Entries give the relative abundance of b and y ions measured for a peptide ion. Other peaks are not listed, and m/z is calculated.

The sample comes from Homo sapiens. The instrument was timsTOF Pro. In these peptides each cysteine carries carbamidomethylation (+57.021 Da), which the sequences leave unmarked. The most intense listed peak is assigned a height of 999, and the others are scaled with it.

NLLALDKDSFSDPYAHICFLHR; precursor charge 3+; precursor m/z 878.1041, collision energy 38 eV
```text
732.361 (999) [y5]
657.332 (791) [y10(2+)]
491.756 (703) [y7(2+)]
341.218 (671) [b3]
608.806 (591) [y9(2+)]
1054.486 (583) [y17(2+)]
932.925 (471) [y15(2+)]
708.854 (424) [b13(2+)]
982.504 (408) [y7]
1111.028 (344) [y18(2+)]
1204.621 (336) [b11]
312.178 (320) [y2]
412.255 (320) [b4]
970.520 (304) [b9]
425.262 (272) [y3]
996.973 (272) [y16(2+)]
845.445 (248) [y6]
572.330 (224) [y4]
423.226 (208) [y6(2+)]
883.488 (208) [b8]
525.340 (200) [b5]
875.412 (200) [y14(2+)]
1053.541 (200) [y8]
1203.089 (176) [y20(2+)]
1319.648 (176) [b12]
640.366 (88) [b6]
1146.547 (88) [y19(2+)]
1313.657 (80) [y10]
```

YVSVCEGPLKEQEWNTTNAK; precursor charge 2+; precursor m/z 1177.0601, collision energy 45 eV
```text
449.239 (999) [b4]
534.288 (874) [y5]
609.270 (820) [b5]
738.313 (696) [b6]
1220.554 (696) [y10]
648.331 (553) [y6]
1519.710 (214) [b13]
```

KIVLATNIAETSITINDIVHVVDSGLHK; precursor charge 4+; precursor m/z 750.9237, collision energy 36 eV
```text
740.466 (999) [b7]
527.319 (879) [b10(2+)]
1039.050 (714) [y19(2+)]
823.947 (623) [y15(2+)]
284.172 (608) [y2]
924.588 (601) [b9]
880.489 (533) [y16(2+)]
656.336 (488) [y6]
853.551 (488) [b8]
924.005 (473) [y17(2+)]
1074.568 (413) [y20(2+)]
991.532 (398) [y9]
541.309 (390) [y5]
1203.684 (368) [y11]
659.859 (353) [y12(2+)]
462.797 (338) [b9(2+)]
716.881 (330) [y13(2+)]
427.279 (323) [b8(2+)]
626.424 (315) [b6]
728.424 (315) [b14(2+)]
1053.630 (315) [b10]
1241.710 (315) [b12]
773.423 (293) [y14(2+)]
974.529 (278) [y18(2+)]
755.405 (263) [y7]
454.339 (255) [b4]
525.376 (210) [b5]
341.255 (195) [b3]
370.737 (195) [b7(2+)]
1318.711 (195) [y12]
1432.754 (188) [y13]
854.473 (165) [y8]
1090.600 (90) [y10]
```

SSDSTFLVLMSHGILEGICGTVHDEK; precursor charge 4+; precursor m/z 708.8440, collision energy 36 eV
```text
728.357 (999) [y6]
528.241 (972) [y4]
785.379 (972) [y7]
944.480 (959) [b18(2+)]
627.310 (866) [y5]
558.261 (799) [y10(2+)]
622.782 (719) [y11(2+)]
1048.019 (706) [y19(2+)]
998.485 (613) [y18(2+)]
1053.006 (533) [b20(2+)]
945.409 (519) [y8]
876.423 (506) [y16(2+)]
941.943 (373) [y17(2+)]
1357.642 (360) [y12]
738.330 (333) [b7]
832.907 (333) [y15(2+)]
738.364 (280) [b14(2+)]
1104.561 (280) [y20(2+)]
1115.515 (280) [y10]
1058.494 (173) [y9]
391.182 (133) [y3]
837.399 (133) [b8]
1244.558 (133) [y11]
```

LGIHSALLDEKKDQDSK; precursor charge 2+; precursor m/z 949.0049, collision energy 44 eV
```text
508.288 (999) [b5]
579.325 (935) [b6]
349.172 (872) [y3]
720.352 (786) [y6]
592.257 (723) [y5]
692.409 (680) [b7]
1092.517 (680) [y9]
1049.563 (574) [b10]
848.447 (553) [y7]
1476.754 (531) [y13]
1205.601 (510) [y10]
421.256 (276) [b4]
477.230 (255) [y4]
1177.658 (234) [b11]
920.520 (213) [b9]
977.490 (213) [y8]
```

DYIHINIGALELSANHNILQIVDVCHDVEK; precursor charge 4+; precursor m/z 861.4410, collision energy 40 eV
```text
1172.126 (999) [b21(2+)]
938.471 (988) [b17(2+)]
555.801 (924) [b10(2+)]
627.310 (924) [y5]
1115.584 (924) [b20(2+)]
1001.436 (859) [y8]
642.325 (827) [b5]
727.869 (827) [y12(2+)]
886.409 (827) [y7]
529.241 (741) [b4]
276.155 (655) [y2]
995.013 (655) [b18(2+)]
787.340 (623) [y6]
720.380 (612) [b13(2+)]
926.473 (601) [b8]
1046.018 (591) [y18(2+)]
490.251 (580) [y4]
392.182 (548) [b3]
881.450 (537) [b16(2+)]
676.864 (526) [b12(2+)]
841.433 (505) [y14(2+)]
1239.637 (505) [b11]
620.322 (473) [b11(2+)]
997.510 (473) [b9]
1287.653 (473) [y23(2+)]
1100.504 (462) [y9]
1213.588 (462) [y10]
443.708 (440) [y7(2+)]
499.259 (440) [b9(2+)]
550.756 (419) [y9(2+)]
1051.555 (419) [b19(2+)]
1002.502 (387) [y17(2+)]
756.367 (376) [b6]
671.327 (301) [y11(2+)]
784.411 (301) [y13(2+)]
909.962 (301) [y15(2+)]
1102.560 (290) [y19(2+)]
375.224 (258) [y3]
1167.081 (258) [y20(2+)]
1110.594 (247) [b10]
1279.174 (247) [b23(2+)]
1344.195 (140) [y24(2+)]
869.452 (118) [b7]
755.899 (107) [b14(2+)]
```

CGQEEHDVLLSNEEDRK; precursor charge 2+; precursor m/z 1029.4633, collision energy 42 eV
```text
676.326 (999) [y5]
1103.569 (945) [y9]
790.369 (785) [y6]
877.401 (731) [y7]
1317.664 (678) [y11]
418.241 (535) [y3]
856.289 (482) [b7]
1202.638 (482) [y10]
604.203 (446) [b5]
475.161 (428) [b4]
1181.526 (392) [b10]
990.485 (232) [y8]
```

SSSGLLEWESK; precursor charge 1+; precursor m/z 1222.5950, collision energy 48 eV
```text
674.336 (999) [b7]
549.267 (770) [y4]
1048.531 (493) [y9]
432.209 (445) [b5]
860.415 (241) [b8]
678.309 (156) [y5]
989.457 (144) [b9]
1076.490 (120) [b10]
```